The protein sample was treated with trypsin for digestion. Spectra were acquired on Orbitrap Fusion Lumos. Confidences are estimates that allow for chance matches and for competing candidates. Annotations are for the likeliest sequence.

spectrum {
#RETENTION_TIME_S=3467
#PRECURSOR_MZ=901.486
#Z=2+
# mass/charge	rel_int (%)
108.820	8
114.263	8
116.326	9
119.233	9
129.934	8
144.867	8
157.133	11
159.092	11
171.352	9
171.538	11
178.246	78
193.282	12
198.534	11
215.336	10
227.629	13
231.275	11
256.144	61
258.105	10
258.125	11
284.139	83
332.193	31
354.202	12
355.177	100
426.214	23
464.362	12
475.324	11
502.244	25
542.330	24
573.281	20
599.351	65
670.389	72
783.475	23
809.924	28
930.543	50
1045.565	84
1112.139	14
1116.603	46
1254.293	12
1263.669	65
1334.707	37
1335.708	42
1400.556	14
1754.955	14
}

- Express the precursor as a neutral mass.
  1800.957 Da, i.e. (m/z − 1.00728) × 2.

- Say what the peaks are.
  157.133: a2
159.092: imm W
256.144: internal PW-CO
258.125: internal WA
284.139: internal PW
332.193: y3
355.177: internal PWA
502.244: internal PWAF
542.330: y5
573.281: internal PWAFA
599.351: y6
670.389: y7
783.475: y8
930.543: y9
1045.565: y10
1116.603: y11
1263.669: y12
1334.707: y13
1335.708: y13 isotope

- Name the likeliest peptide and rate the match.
  ALPWAFAN(+0.98)FIAGPIGQK 99%